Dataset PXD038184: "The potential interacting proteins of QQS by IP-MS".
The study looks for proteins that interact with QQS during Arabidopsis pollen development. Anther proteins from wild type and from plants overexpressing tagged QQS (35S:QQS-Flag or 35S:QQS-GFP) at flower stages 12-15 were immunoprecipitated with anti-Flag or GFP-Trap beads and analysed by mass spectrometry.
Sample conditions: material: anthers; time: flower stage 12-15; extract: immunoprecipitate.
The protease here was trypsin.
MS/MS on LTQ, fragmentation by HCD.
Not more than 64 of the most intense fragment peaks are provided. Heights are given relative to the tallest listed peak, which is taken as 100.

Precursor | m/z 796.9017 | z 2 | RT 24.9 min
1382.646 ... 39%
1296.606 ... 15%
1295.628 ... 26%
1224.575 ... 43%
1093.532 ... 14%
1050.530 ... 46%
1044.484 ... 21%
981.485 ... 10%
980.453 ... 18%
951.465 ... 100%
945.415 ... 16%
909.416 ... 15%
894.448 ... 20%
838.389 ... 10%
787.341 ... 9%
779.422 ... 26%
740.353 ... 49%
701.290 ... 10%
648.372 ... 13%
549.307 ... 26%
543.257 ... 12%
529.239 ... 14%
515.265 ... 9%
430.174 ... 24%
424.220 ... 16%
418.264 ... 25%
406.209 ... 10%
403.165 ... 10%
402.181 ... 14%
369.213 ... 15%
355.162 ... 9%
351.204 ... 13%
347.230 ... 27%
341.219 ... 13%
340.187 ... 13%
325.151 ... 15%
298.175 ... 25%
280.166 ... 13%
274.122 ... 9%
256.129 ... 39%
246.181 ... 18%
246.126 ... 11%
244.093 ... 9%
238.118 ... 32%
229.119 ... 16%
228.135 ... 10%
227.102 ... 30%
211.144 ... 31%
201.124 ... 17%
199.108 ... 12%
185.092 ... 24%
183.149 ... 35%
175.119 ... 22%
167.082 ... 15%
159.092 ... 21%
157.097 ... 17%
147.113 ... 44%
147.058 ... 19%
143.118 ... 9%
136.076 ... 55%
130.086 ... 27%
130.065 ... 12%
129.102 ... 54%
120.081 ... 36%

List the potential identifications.
LPSAC(pam)VGDMVMATVK
Confidence in the match: 0.90

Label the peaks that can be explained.
129.102: y1-H2O, 130.086: y1-NH3, 147.113: y1, 157.097: VG internal, 167.082: PS-H2O internal, 183.149: a2, 185.092: PS internal, 201.124: TV internal, 211.144: b2, 238.118: PSA-H2O internal, 246.126: C(pam)V-CO internal, 246.181: y2, 256.129: PSA internal, 274.122: C(pam)V internal, 280.166: b3-H2O, 298.175: b3, 341.219: a4, 347.230: y3, 351.204: b4-H2O, 369.213: b4, 402.181: AC(pam)VG internal, 403.165: VGDM internal, 418.264: y4, 430.174: PSAC(pam) internal, 515.265: a5, 529.239: PSAC(pam)V internal, 543.257: b5, 549.307: y5, 648.372: y6, 740.353: y14^2, 779.422: y7, 894.448: y8, 945.415: b9, 951.465: y9, 1044.484: b10, 1050.530: y10, 1224.575: y11, 1295.628: y12, 1382.646: y13

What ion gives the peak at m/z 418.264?
m/z 418.264 is y4: the last 4 residues (ATVK), charge 1+.

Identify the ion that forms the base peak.
For m/z 951.465, the assignment is y9: the last 9 residues (GDMVMATVK), charge 1+.